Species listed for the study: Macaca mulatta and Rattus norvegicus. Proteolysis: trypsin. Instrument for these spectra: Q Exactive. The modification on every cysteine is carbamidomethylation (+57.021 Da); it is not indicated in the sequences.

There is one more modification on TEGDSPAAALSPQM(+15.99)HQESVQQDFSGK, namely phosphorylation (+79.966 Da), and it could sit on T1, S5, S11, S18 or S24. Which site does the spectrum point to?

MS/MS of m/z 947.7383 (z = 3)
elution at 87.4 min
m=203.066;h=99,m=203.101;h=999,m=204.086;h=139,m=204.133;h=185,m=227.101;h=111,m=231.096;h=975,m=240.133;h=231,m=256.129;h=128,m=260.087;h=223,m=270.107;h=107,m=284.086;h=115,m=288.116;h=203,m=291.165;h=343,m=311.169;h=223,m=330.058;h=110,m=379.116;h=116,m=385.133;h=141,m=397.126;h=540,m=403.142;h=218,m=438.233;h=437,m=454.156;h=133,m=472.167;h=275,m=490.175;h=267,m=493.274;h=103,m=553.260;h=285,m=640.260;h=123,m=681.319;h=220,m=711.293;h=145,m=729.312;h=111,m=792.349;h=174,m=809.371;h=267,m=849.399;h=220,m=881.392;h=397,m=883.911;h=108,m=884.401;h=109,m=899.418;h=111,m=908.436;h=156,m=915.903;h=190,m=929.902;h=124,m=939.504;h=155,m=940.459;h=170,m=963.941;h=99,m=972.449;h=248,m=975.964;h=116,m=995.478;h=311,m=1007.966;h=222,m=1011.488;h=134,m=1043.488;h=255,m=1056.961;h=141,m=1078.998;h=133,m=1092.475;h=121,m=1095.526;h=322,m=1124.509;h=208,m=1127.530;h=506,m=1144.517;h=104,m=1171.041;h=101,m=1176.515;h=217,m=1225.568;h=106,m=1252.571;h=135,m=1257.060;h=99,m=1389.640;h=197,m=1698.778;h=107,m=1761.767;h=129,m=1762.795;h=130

The signal assigned to b5 at 490.175, y18^2 at 1056.961 and y21^2 at 1176.515 is compatible with S11 and not with S5. With the modification on S11 there is a fit to y15^2 at 881.392, y9 at 995.478 and y10 at 1124.509; with it on S18 there is not. The observation of b2 at 231.096, b4 at 403.142 and b5 at 490.175 is consistent with S11 and inconsistent with T1. site: S11 | peptide: TEGDSPAAALS(+79.97)PQM(+15.99)HQESVQQDFSGK.

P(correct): 99%
Fragment annotation:
  203.101 a2
  231.096 b2
  1127.530 y21-H3PO4^2
  438.233 y4
  881.392 y15^2
  291.165 y3
  995.478 y9
  553.260 y5
  472.167 b5-H2O
  809.371 y7
  490.175 b5
  1043.488 y19-H3PO4^2
  972.449 y17-H3PO4^2
  240.133 internal PAA
  260.087 internal GDS
  311.169 internal PAAA
  1007.966 y18-H3PO4^2
  681.319 y6
  849.399 y15-CH4SO^2
  403.142 b4
  1176.515 y21^2
  1124.509 y10
  288.116 b3
  1389.640 y12
  915.903 y16-H3PO4^2
  204.133 y2
  792.349 y7-NH3
  908.436 y8
  711.293 b8-H2O
  1056.961 y18^2
  385.133 b4-H2O
  1252.571 y11
  1078.998 y20-H3PO4^2
  1761.767 y15
  256.129 internal SPA
  640.260 b7-H2O
  1092.475 y19^2
  729.312 b8
  270.107 b3-H2O
  1144.517 y21-CH4SO^2
  1171.041 y22-H3PO4^2
  203.066 internal DS
  1257.060 y24-H3PO4^2